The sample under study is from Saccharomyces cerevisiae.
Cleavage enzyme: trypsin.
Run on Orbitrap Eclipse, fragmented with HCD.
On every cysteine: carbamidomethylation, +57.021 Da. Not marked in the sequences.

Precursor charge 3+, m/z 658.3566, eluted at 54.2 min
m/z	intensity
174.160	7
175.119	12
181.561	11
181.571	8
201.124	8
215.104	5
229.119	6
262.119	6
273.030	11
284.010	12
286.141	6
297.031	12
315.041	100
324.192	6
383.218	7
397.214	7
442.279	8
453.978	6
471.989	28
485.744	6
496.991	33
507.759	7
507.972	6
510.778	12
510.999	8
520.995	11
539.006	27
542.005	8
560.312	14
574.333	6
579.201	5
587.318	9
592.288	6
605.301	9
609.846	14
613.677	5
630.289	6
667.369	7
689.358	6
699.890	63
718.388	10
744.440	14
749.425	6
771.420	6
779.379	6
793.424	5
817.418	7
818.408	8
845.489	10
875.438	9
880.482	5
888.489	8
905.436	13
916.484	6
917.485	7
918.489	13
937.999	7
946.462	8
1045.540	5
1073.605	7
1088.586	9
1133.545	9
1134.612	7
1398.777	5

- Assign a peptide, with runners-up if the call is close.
  VDFNVPLDGKK[+42.0106]ITSNQR
Assignment confidence: highly likely

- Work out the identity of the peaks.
  y12++ (699.890) | y1 (175.119) | y6 (718.388) | y5 (605.301) | y7 (888.489) | y9 (1073.605) | y13++ (749.425) | y12 (1398.777) | b2 (215.104)

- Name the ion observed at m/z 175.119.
  The m/z 175.119 peak is y1, meaning the last residue (R), charge 1+.

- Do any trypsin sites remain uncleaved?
  Missed after K10; count 1.